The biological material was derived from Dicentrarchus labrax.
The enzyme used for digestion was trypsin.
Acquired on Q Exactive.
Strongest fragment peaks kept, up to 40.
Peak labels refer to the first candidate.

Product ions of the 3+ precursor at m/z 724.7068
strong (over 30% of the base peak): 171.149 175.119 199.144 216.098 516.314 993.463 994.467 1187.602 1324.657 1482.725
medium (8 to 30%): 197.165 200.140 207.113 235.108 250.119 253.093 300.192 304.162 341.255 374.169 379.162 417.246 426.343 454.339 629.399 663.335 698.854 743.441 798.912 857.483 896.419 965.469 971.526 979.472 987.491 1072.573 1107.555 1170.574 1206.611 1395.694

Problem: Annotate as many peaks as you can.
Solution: y(1) (175.119), y(2) (304.162), y(3) (417.246), y(4) (516.314), y(5) (629.399), y(6) (743.441), y(7) (857.483), y(8) (971.526), y(9) (1072.573), y(10) (1187.602), y(11) (1324.657), y(12) (1395.694), y(13) (1482.725), y(17)++ (987.491), b(2) (199.144), b(3) (300.192), y(10)-NH3 (1170.574), a(2) (171.149), int(TN) (216.098), int(HD) (253.093), int(TNY) (379.162)

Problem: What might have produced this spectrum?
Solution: VVTNYLSAHDTNNNLVIER
Probability: 99%